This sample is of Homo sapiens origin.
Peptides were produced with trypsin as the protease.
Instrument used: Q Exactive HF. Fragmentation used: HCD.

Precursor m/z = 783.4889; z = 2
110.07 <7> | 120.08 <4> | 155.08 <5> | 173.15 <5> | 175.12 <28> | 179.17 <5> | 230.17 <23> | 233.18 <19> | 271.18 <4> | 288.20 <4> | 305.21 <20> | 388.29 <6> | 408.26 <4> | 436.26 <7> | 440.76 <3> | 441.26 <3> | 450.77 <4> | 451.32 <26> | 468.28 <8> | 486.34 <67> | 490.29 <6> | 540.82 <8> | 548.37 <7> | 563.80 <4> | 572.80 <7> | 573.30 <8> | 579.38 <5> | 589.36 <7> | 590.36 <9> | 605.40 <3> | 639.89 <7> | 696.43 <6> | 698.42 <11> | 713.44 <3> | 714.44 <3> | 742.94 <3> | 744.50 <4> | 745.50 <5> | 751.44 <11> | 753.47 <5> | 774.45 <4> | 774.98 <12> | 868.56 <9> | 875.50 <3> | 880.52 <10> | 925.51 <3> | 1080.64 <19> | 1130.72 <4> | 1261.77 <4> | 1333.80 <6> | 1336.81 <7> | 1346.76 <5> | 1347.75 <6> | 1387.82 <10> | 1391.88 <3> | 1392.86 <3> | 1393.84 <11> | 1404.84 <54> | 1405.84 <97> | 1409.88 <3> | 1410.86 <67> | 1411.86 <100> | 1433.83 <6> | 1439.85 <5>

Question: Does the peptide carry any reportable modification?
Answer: Yes, it carries a TMTpro tag on the N-terminus and a TMTpro tag on K2.

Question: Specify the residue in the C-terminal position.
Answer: Arginine, written R.

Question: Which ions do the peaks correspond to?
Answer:
175.12 → y1
288.20 → y2
486.34 → y4
698.42 → y6
1130.72 → y7
436.26 → b1
868.56 → b2
1080.64 → b4
540.82 → b4++
590.36 → b5++
639.89 → b6++
696.43 → b7++
271.18 → y2-NH3
408.26 → a1
774.98 → parent-NH3++
305.21 → whole tag

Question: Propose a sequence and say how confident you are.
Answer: (+304.21)-MK(+304.21)PDVVLR
Confidence: near certain
Runners-up: none close

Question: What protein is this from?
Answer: Zinc finger ZZ-type and EF-hand domain-containing protein 1 (ZZEF1, O43149), residues 292 to 299.

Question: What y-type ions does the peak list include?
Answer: y1, y2, y4, y6 and y7.